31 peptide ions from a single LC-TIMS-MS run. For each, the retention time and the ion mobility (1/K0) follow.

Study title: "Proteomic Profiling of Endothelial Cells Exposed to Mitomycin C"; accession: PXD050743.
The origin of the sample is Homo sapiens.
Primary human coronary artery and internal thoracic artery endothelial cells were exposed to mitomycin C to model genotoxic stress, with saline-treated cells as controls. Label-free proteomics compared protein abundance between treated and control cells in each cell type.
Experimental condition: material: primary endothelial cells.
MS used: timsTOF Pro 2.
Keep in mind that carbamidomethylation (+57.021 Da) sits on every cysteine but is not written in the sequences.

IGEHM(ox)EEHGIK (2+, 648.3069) RT 6.6 min; 1/K0 = 0.954
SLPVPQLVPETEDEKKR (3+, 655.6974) RT 33.1 min; 1/K0 = 0.866
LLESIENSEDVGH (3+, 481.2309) RT 24.1 min; 1/K0 = 0.779
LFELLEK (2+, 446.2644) RT 40.7 min; 1/K0 = 0.785
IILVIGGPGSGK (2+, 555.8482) RT 36.8 min; 1/K0 = 0.881
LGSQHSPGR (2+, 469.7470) RT 5.5 min; 1/K0 = 0.807
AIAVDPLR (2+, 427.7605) RT 23.2 min; 1/K0 = 0.791
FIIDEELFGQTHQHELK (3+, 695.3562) RT 43.3 min; 1/K0 = 0.947
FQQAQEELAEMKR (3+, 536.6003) RT 19.4 min; 1/K0 = 0.823
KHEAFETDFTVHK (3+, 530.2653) RT 16.1 min; 1/K0 = 0.803
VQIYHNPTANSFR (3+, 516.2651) RT 19.1 min; 1/K0 = 0.796
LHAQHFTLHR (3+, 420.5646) RT 10.4 min; 1/K0 = 0.724
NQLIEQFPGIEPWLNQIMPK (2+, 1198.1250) RT 62.5 min; 1/K0 = 1.298
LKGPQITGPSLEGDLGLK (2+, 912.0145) RT 41.2 min; 1/K0 = 1.137
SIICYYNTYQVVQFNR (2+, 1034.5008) RT 47.4 min; 1/K0 = 1.174
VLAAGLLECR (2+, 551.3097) RT 33.3 min; 1/K0 = 0.882
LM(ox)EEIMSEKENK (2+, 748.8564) RT 12.5 min; 1/K0 = 1.030
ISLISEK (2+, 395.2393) RT 20.2 min; 1/K0 = 0.745
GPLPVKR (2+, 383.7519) RT 9.2 min; 1/K0 = 0.747
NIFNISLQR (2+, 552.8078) RT 43.1 min; 1/K0 = 0.869
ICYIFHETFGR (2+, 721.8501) RT 35.1 min; 1/K0 = 1.010
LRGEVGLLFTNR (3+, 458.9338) RT 34.9 min; 1/K0 = 0.732
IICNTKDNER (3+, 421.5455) RT 6.3 min; 1/K0 = 0.742
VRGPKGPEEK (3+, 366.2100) RT 5.7 min; 1/K0 = 0.730
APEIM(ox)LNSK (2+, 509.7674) RT 16.8 min; 1/K0 = 0.843
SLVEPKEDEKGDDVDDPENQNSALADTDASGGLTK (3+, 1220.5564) RT 24.7 min; 1/K0 = 1.110
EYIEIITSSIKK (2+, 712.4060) RT 36.3 min; 1/K0 = 1.042
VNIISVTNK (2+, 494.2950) RT 22.7 min; 1/K0 = 0.833
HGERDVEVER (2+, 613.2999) RT 6.6 min; 1/K0 = 0.910
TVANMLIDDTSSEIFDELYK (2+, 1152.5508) RT 61.3 min; 1/K0 = 1.268
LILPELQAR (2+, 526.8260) RT 40.8 min; 1/K0 = 0.877